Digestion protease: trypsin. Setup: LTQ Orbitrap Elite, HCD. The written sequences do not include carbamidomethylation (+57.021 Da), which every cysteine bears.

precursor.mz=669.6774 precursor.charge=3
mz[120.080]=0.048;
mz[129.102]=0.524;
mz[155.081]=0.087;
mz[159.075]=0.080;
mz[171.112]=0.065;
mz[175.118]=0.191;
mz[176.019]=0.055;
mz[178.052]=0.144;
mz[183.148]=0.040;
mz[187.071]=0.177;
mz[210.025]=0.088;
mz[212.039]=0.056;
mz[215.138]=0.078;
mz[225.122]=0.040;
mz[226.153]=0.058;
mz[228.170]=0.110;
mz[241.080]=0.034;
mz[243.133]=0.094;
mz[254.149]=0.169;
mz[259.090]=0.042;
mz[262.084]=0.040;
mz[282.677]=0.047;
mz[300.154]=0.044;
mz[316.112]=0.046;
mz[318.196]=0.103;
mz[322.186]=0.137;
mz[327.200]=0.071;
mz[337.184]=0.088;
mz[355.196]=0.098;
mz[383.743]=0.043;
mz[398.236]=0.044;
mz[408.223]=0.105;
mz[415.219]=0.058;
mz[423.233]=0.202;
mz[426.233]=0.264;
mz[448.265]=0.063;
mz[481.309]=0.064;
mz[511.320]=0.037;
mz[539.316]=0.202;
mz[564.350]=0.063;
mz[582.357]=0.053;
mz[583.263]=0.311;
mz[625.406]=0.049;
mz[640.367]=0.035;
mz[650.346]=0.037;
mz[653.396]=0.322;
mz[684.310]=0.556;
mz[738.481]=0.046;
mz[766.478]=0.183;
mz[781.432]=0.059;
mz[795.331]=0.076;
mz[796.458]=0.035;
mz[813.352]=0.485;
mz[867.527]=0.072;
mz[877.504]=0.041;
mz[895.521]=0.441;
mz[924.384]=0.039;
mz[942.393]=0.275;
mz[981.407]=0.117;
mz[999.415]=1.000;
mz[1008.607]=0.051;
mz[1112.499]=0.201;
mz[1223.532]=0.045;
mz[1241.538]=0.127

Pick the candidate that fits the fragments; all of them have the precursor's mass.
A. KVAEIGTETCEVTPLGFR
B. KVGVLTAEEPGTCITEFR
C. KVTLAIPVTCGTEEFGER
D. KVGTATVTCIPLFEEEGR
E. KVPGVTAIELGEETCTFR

KVPGVTAIELGEETCTFR, candidate E.

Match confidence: 0.99
Ion assignments: 175.118 is y1+ | 322.186 is y2+ | 423.233 is y3+ | 583.263 is y4+ | 684.310 is y5+ | 813.352 is y6+ | 942.393 is y7+ | 999.415 is y8+ | 1112.499 is y9+ | 1241.538 is y10+ | 228.170 is b2+ | 481.309 is b5+ | 582.357 is b6+ | 653.396 is b7+ | 327.200 is b7++ | 766.478 is b8+ | 383.743 is b8++ | 895.521 is b9+ | 448.265 is b9++ | 1008.607 is b10+ | 924.384 is y7-H2O+ | 981.407 is y8-H2O+ | 1223.532 is y10-H2O+ | 564.350 is b6-H2O+ | 282.677 is b6-H2O++ | 318.196 is b7-H2O++ | 877.504 is b9-H2O+ | 738.481 is a8+ | 867.527 is a9+ | 155.081 is PG internal | 159.075 is GE-CO internal | 171.112 is LG internal | 187.071 is GE internal | 215.138 is IE-CO internal | 225.122 is IE-H2O internal | 241.080 is EE-H2O internal | 243.133 is IE internal | 254.149 is VPG internal | 259.090 is EE internal | 262.084 is TC internal | 300.154 is ELG internal | 316.112 is GEE internal | 355.196 is PGVT internal | 415.219 is TAIE internal | 426.233 is PGVTA internal | 539.316 is PGVTAI internal | 120.080 is F immonium